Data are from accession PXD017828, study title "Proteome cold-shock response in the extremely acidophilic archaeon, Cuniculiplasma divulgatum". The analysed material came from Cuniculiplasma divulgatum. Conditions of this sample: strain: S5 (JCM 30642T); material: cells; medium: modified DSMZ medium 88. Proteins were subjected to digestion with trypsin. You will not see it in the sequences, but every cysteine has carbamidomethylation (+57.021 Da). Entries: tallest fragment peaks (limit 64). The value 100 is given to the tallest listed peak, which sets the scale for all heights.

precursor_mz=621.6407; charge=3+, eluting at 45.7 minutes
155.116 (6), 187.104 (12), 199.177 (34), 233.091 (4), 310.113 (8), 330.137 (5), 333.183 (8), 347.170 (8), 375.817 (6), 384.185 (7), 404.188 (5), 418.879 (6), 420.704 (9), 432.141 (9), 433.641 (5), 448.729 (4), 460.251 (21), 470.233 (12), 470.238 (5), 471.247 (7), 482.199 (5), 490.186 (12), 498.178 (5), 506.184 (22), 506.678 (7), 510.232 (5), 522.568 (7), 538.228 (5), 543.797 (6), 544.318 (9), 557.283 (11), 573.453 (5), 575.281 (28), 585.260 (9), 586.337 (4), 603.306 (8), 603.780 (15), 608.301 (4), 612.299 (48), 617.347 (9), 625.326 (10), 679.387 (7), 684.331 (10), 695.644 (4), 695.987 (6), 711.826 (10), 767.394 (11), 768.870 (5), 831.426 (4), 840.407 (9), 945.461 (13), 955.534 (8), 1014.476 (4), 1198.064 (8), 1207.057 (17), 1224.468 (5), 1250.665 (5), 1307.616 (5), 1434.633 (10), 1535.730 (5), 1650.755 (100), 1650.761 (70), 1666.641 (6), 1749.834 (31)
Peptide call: IVDLDGHVSSPCIHGEK 0.99
Molecular formula: C79H127N23O27S | Calculated mass: 1861.8992 Da | Error: +0.5 ppm | Intensity explained: 25% | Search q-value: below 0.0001 | Order not fixed by the main ion series: G6-V8, P11-I13, G15-K17
Fragment matches: 333.183 is y(3), 420.704 is y(7)^2, 470.238 is y(4), 711.826 is y(13)^2, 831.426 is b(8)-H2O, 840.407 is y(7), 1014.476 is y(9), 1307.616 is y(12), 1535.730 is y(14), 1650.755 is y(15), 1749.834 is y(16)